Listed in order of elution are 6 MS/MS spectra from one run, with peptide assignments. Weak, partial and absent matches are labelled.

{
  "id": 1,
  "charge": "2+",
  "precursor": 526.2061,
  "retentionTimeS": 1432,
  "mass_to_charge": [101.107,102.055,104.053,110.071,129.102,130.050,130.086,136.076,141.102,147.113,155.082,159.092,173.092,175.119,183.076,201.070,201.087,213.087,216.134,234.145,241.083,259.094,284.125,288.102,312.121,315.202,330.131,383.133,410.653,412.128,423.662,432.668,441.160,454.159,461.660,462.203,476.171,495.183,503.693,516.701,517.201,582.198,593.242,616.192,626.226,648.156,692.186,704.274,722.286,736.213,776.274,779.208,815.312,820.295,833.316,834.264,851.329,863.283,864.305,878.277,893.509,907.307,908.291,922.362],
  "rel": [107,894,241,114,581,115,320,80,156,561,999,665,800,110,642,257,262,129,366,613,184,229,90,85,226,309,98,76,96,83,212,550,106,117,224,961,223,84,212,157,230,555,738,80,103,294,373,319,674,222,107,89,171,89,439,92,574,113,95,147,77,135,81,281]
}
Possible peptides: {"EAEEMC[+125.0477]SK": 0.90}
Peak labels: 101.107 = K immonium | 102.055 = a1+ | 104.053 = M immonium | 129.102 = y1-H2O+ | 130.086 = y1-NH3+ | 147.113 = y1+ | 173.092 = a2+ | 183.076 = b2-H2O+ | 201.087 = b2+ | 216.134 = y2-H2O+ | 234.145 = y2+ | 241.083 = int. EE-H2O | 259.094 = int. EE | 312.121 = b3-H2O+ | 330.131 = b3+ | 441.160 = b4-H2O+ | 462.203 = y3+ | 517.201 = prec-H2O++ | 593.242 = y4+ | 704.274 = y5-H2O+ | 722.286 = y5+ | 833.316 = y6-H2O+ | 851.329 = y6+ | 922.362 = y7+

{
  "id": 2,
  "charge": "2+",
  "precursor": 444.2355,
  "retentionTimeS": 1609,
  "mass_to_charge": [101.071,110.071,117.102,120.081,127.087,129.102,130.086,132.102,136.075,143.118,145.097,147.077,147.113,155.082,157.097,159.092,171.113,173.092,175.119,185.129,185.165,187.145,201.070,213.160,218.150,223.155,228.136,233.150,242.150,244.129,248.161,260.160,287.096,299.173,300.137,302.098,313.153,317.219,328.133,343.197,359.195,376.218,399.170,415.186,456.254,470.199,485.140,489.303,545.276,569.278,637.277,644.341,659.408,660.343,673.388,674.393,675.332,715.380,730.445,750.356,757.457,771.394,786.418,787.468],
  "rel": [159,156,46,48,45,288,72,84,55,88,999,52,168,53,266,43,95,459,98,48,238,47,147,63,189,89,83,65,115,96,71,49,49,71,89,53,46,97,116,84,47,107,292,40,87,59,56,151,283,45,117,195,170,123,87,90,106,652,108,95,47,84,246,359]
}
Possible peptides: {"TAAVC[+125.0477]VAK": 0.90}
Peak labels: 129.102 = y1-H2O+ | 130.086 = y1-NH3+ | 143.118 = int. AV-CO | 145.097 = a2+ | 147.113 = y1+ | 155.082 = b2-H2O+ | 171.113 = int. AV | 173.092 = b2+ | 218.150 = y2+ | 242.150 = int. AAV | 244.129 = b3+ | 300.137 = int. VC[+125.0477]-CO | 317.219 = y3+ | 328.133 = int. VC[+125.0477] | 343.197 = b4+ | 399.170 = int. AVC[+125.0477] | 545.276 = y4+ | 644.341 = y5+ | 715.380 = y6+ | 786.418 = y7+

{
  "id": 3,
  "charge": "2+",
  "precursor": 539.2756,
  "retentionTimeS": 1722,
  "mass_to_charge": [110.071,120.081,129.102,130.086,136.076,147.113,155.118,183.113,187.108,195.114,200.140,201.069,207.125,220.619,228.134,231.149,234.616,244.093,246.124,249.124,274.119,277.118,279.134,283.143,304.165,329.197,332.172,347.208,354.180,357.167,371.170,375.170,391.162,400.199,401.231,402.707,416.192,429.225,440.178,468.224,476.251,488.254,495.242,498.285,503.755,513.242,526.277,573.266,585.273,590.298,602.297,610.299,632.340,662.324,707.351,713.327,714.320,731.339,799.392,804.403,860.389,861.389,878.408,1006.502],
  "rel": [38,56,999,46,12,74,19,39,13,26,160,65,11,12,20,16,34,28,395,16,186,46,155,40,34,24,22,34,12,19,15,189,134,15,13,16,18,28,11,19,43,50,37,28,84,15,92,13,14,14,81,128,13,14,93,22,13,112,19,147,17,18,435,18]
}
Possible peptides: {"AKFENLC[+125.0477]K": 0.90}
Peak labels: 120.081 = F immonium | 129.102 = y1-H2O+ | 130.086 = y1-NH3+ | 147.113 = y1+ | 183.113 = b2-NH3+ | 200.140 = b2+ | 329.197 = b3-H2O+ | 347.208 = b3+ | 357.167 = y5-H2O++ | 375.170 = y2+ | 391.162 = int. FEN | 476.251 = b4+ | 488.254 = y3+ | 495.242 = y7-NH3++ | 503.755 = y7++ | 573.266 = b5-NH3+ | 585.273 = y4-NH3+ | 590.298 = b5+ | 602.297 = y4+ | 713.327 = y5-H2O+ | 714.320 = y5-NH3+ | 731.339 = y5+ | 860.389 = y6-H2O+ | 861.389 = y6-NH3+ | 878.408 = y6+ | 1006.502 = y7+

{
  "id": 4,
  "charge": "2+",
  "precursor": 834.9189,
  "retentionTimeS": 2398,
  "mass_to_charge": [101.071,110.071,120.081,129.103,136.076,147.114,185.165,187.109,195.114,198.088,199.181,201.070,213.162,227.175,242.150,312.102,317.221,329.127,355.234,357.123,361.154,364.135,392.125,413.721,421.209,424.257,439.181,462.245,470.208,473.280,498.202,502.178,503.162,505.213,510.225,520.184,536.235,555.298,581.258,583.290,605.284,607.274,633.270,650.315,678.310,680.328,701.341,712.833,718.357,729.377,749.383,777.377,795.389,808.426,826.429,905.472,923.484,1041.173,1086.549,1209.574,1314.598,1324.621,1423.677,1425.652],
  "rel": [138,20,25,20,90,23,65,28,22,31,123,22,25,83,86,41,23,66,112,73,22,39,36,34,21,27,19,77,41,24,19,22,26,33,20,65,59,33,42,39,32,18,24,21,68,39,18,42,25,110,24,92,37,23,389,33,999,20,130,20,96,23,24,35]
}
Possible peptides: {"LLQC[+125.0477]YPPPEDAAVK": 0.90}
From protein: AP-2 complex subunit alpha-1 (AP2A1, O95782); Residues: 264-277
Peak labels: 101.071 = Q immonium | 129.103 = y1-H2O+ | 136.076 = Y immonium | 147.114 = y1+ | 195.114 = int. PP | 199.181 = a2+ | 227.175 = b2+ | 242.150 = int. LQ | 317.221 = y3+ | 329.127 = int. QC[+125.0477]-CO | 355.234 = b3+ | 357.123 = int. QC[+125.0477] | 364.135 = int. C[+125.0477]Y-CO | 392.125 = int. C[+125.0477]Y | 413.721 = y8++ | 421.209 = int. PPPE | 439.181 = int. PPED | 462.245 = y9++ | 470.208 = int. LQC[+125.0477] | 520.184 = int. QC[+125.0477]Y | 536.235 = int. PPPED | 555.298 = a4+ | 581.258 = int. PPEDAA | 583.290 = b4+ | 607.274 = int. PPPEDA | 633.270 = int. LQC[+125.0477]Y | 712.833 = y12-H2O++ | 729.377 = y7+ | 808.426 = y8-H2O+ | 826.429 = y8+ | 905.472 = y9-H2O+ | 923.484 = y9+ | 1086.549 = y10+ | 1314.598 = y11+

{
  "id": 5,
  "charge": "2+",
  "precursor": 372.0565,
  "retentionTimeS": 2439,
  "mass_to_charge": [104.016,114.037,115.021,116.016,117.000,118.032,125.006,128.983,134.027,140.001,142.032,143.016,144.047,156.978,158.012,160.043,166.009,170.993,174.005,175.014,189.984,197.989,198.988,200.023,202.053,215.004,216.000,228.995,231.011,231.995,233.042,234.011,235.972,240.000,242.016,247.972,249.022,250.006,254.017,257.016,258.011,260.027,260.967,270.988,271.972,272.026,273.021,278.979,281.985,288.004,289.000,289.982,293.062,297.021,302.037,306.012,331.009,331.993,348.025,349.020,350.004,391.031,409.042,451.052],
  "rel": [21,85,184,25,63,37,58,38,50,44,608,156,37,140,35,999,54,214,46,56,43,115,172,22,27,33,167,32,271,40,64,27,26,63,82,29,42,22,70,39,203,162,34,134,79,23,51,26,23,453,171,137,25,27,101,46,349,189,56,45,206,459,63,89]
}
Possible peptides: unassigned

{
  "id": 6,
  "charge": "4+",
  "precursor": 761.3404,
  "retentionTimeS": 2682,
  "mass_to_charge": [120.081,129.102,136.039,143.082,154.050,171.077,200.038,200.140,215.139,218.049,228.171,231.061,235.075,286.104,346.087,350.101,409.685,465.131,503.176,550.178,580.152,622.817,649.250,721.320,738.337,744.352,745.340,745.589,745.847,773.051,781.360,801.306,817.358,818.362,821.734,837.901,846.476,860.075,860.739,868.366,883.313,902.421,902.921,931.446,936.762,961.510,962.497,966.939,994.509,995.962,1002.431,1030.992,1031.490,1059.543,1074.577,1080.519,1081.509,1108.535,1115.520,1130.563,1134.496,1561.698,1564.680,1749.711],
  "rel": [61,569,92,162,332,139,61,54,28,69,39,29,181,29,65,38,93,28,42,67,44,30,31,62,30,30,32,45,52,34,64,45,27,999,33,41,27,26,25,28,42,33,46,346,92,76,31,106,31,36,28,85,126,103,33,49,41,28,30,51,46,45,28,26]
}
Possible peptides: {"SM[+15.9949]DDDFGVVKEEISDDNAKLPC[+125.0477]FNGR": 0.90}
From protein: Segment polarity protein dishevelled homolog DVL-3 (DVL3, Q92997); Residues: 48-73
Peak labels: 120.081 = F immonium | 171.077 = b2-CH4SO+ | 200.140 = int. AK | 228.171 = int. VK | 231.061 = int. DD | 235.075 = b2+ | 286.104 = b3-CH4SO+ | 346.087 = int. DDD | 350.101 = b3+ | 409.685 = y6++ | 465.131 = b4+ | 580.152 = b5+ | 622.817 = y10++ | 721.320 = y5+ | 745.340 = prec-CH4SO++++ | 745.589 = prec-CH4SO++++ isotope | 781.360 = y13++ | 818.362 = y6+ | 821.734 = y21+++ | 837.901 = y14++ | 860.075 = y22+++ | 883.313 = b8+ | 902.421 = y15++ | 902.921 = y15++ isotope | 931.446 = y7+ | 936.762 = y24+++ | 966.939 = y16++ | 1030.992 = y17++ | 1031.490 = y17++ isotope | 1059.543 = y8+ | 1080.519 = y18++ | 1130.563 = y9+ | 1561.698 = y13+

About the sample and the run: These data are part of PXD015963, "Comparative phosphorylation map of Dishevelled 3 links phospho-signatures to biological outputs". Organism of origin: Homo sapiens. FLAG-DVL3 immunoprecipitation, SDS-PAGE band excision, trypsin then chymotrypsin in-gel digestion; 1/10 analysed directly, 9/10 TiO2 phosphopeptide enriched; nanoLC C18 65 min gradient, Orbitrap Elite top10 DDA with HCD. The sample: strain: HEK293T; material: cells, anti-FLAG immunoprecipitate (DVL3 gel band); genotype: FLAG-DVL3 overexpression; treatment: PLK1 co-expression; extract: unenriched digest. Proteolysis was carried out with trypsin. Instrument and fragmentation method: LTQ Orbitrap Elite, HCD.